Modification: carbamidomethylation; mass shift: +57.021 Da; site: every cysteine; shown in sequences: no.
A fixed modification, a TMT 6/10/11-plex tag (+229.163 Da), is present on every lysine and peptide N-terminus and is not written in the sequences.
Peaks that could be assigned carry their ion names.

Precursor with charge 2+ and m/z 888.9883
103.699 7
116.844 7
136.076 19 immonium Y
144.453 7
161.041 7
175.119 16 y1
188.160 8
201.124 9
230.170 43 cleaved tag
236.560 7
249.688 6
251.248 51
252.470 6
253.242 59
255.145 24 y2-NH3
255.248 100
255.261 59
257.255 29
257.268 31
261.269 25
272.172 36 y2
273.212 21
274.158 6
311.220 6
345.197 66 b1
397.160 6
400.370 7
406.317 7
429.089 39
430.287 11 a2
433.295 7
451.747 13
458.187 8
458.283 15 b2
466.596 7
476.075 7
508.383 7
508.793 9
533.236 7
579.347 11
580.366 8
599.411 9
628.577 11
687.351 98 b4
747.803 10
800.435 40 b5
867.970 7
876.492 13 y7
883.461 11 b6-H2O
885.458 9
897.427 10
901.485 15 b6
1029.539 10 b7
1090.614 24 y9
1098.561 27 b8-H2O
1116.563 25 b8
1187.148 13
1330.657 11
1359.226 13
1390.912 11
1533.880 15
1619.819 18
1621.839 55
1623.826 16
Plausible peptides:
* DINDLTQSIYIPR, probability 99%
Calculated monoisotopic mass: 1775.9621 Da
Precursor error: -0.0 ppm
Bond coverage: 9 of 12
From protein: H(+)-transporting two-sector ATPase (A0A3Q2EC50)
Taxon: Cyprinodon variegatus
Neutral mass: 1775.962 Da
Order taken from the database: N3-D4, I9-I11

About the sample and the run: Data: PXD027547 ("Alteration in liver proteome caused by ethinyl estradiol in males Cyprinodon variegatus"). In terms of species, the sample is from Cyprinodon variegatus. Experimental condition: run type: fraction series; material: liver; sex: male; TMT mix: 5 ethinyl estradiol 100 ng/L pools and 5 solvent control (DMSO) pools; time: 7 days exposure. Digestion of the proteins employed trypsin. Source instrument: LTQ Orbitrap Elite.